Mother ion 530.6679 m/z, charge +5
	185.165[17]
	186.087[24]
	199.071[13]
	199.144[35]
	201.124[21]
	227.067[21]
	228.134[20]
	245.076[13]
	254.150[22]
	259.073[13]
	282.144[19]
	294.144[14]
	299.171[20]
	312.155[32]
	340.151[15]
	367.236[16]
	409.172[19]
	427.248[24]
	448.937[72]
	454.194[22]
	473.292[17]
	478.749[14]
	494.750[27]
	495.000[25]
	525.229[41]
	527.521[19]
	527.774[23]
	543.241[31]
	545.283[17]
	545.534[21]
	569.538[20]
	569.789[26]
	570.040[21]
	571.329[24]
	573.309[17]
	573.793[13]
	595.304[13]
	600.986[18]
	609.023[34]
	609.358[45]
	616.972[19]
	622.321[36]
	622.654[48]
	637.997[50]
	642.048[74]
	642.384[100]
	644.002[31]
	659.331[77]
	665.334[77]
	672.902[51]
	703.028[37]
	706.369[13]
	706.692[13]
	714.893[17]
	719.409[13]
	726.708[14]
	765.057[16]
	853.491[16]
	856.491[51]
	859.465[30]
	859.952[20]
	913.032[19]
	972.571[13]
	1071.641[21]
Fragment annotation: 227.067 b2-H2O, 245.076 b2, 299.171 int. INA, 340.151 b3-H2O, 448.937 y11+++, 454.194 b4-H2O, 473.292 y8++, 525.229 b5-H2O, 543.241 b5, 573.309 y14+++, 622.321 y15+++, 622.654 y15+++ M+1, 665.334 y16+++, 672.902 y11++, 703.028 y17+++, 719.409 y6, 726.708 y18+++, 859.465 y14++
Assignment: EDINAIEM[+15.9949]EEDKRDLISREISK - probable
Calculated monoisotopic mass: 2648.2963 Da
Error: +2.6 ppm
Intensity explained: 32%
Cleavages seen: 9 of 21
Protein's organism: Homo sapiens
Measured neutral mass: 2648.303 Da
Stretches of unproven order: E1-D2, I3-N4, E9-D11, K12-D14, S17-K22

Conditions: Organism of origin: Homo sapiens. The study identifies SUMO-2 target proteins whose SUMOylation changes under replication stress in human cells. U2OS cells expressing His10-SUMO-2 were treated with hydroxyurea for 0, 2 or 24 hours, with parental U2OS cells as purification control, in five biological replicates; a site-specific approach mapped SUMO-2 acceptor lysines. Sample details: strain: U2OS; treatment: hydroxyurea; time: 2 h; extract: His10-SUMO-2 conjugate purification (denaturing). The peptides come from proteins digested with trypsin. Fragmented by HCD.